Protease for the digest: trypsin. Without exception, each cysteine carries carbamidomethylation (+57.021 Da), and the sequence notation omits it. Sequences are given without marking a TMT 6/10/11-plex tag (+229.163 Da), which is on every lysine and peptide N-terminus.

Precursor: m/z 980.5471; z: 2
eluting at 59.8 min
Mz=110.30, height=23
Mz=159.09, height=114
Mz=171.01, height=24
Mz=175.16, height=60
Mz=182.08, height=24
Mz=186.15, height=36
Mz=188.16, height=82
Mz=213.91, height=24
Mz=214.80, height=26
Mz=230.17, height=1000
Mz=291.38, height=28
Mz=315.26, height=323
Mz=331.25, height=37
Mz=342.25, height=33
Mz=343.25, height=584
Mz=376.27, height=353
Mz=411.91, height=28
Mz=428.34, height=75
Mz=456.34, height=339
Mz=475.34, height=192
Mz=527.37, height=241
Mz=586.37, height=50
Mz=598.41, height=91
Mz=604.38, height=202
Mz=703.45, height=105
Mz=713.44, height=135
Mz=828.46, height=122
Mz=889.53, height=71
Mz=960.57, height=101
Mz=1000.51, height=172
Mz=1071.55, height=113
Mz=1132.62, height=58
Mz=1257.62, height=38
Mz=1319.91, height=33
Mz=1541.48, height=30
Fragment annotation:
* 376.27 = y1 +K
* 475.34 = y2 +V
* 604.38 = y3 +E
* 703.45 = y4 +V
* 889.53 = y5 +W
* 960.57 = y6 +A
* 1132.62 = y8 +GD
* 343.25 = b1 +I
* 456.34 = b2 +I
* 527.37 = b3 +A
* 598.41 = b4 +A
* 713.44 = b5 +D
* 828.46 = b6 +N(+0.98)
* 1000.51 = b8 +GD
* 1071.55 = b9 +A
* 1257.62 = b10 +W
* 586.37 = y3-H2O
* 315.26 = a1
* 428.34 = a2
* 159.09 = W immonium
* 230.17 = tag ion
Proposed peptide: IIAADN(+0.98)GDAWVEVK
Confidence in the match: 99%
PTMs: deamidation on N6; Error: +4.0 ppm; Cleavages seen: 12 of 13; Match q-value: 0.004; Observed mass: 1959.080 Da; Residues the ladder does not order: G7-D8